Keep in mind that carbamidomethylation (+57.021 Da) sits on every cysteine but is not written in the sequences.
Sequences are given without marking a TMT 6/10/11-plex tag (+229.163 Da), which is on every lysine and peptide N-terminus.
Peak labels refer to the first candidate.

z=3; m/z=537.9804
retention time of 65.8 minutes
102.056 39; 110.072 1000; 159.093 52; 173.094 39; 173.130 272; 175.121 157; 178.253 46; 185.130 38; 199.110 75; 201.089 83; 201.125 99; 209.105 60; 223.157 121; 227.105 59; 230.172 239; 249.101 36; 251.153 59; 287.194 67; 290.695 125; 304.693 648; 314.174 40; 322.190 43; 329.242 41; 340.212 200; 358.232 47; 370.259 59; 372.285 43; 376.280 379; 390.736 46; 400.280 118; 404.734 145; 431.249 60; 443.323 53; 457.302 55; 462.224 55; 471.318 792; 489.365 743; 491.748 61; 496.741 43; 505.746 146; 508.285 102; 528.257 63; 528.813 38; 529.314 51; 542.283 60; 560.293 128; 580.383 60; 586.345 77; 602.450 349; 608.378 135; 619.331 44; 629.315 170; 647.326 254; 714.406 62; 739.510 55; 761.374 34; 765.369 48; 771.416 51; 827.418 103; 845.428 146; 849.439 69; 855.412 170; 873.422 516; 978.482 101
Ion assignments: -
Likeliest peptide: unassigned

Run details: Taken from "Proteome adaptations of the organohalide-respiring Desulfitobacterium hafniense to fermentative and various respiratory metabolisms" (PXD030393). This one is from Desulfitobacterium hafniense DCB-2. Experimental condition: strain: DCB-2; material: cells; extract: OFF-Gel peptide fraction; fraction: 05. Digested with trypsin. Instrument: Orbitrap Fusion Lumos; fragmentation: HCD.